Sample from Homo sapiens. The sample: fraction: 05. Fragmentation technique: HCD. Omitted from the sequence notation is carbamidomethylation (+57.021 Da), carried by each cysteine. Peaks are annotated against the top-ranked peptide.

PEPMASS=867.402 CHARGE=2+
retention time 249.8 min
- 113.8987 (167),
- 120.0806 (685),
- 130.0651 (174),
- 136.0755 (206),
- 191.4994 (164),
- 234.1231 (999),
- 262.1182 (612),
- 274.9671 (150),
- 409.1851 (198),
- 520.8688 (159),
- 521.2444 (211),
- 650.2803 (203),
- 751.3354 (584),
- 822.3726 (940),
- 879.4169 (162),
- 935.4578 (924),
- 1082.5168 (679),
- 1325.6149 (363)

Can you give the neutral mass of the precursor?
From (m/z − 1.00728) × 2 we get 1732.789 Da.

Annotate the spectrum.
ion	m/z
y4	521.2444
y5	650.2803
y6	751.3354
y7	822.3726
y8	935.4578
y9	1082.5168
y11	1325.6149
b2	262.1182
b3	409.1851
a2	234.1231
Imm-F	120.0806

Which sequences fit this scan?
NFFDQFLATEVCSR
Est. probability: 0.99

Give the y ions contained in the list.
y4, y5, y6, y7, y8, y9 and y11.

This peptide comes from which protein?
Gastric triacylglycerol lipase (LIPF, P07098), residues 235 to 248.

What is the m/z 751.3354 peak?
The ion at m/z 751.3354 is y6, corresponding to the last 6 residues (TEVCSR), charge 1+.

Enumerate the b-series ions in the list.
b2 and b3.